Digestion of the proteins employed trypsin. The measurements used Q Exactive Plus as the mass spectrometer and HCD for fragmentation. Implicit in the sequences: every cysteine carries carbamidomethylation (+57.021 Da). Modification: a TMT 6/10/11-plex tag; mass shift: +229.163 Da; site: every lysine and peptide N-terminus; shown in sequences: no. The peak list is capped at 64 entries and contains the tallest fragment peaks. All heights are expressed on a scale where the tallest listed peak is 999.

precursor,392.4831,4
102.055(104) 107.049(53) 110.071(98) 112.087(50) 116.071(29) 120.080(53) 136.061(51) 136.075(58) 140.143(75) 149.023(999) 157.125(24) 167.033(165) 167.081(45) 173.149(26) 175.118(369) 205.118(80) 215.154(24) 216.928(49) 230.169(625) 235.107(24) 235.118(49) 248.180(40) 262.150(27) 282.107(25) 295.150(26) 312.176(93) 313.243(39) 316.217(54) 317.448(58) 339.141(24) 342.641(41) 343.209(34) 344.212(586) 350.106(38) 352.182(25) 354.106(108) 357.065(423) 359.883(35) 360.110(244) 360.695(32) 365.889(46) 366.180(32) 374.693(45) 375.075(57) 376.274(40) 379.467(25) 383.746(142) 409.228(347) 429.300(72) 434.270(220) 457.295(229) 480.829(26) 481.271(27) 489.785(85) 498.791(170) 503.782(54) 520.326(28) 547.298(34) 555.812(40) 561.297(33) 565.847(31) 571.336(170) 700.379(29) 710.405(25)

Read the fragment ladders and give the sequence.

With m/z 392.4831 and charge 4+, the precursor has a neutral mass of 1565.903 Da.

For the y series, read from the C-terminus and start from water plus a proton (19.018):
y1 175.118: +156.100 = R
y2 312.176: +137.058 = H
y3 409.228: +97.052 = P
MH+ exceeds the last y ion by 1157.68, corresponding to an open gap

b series, N-terminal end first, starting from the mass of a proton (1.007):
b1 344.212: +343.205 = N with the terminal +229.16
b2 457.295: +113.083 = L/I
b3 571.336: +114.041 = N
b4 700.379: +129.043 = E

b 700.379 plus y 409.228 differs from the neutral mass plus two protons by 458.31 = a mass that would fit K(+229.16) + T

So far the sequence reads NLNE[458.31 Da]PHR, with masses in place of the unread parts. L is written for L/I.

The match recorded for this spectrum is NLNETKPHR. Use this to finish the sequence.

- TK(tmt): calculated 458.306, observed 458.31
Its calculated mass is 1565.904 Da, and the precursor gives 1565.903.

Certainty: 99%
Peak assignments: 230.169 (cleaved tag), 344.212 (b1), 175.118 (y1), 409.228 (y3), 457.295 (b2), 434.270 (y5 2+), 571.336 (b3), 498.791 (y6 2+), 383.746 (y4 2+), 102.055 (E immonium), 110.071 (H immonium), 312.176 (y2), 489.785 (y6-H2O 2+), 205.118 (y3 2+), 429.300 (a2), 316.217 (a1), 112.087 (R-NH3 immonium), 235.118 (internal PH), 555.812 (y7 2+), 547.298 (y7-NH3 2+), 700.379 (b4), 295.150 (y2-NH3)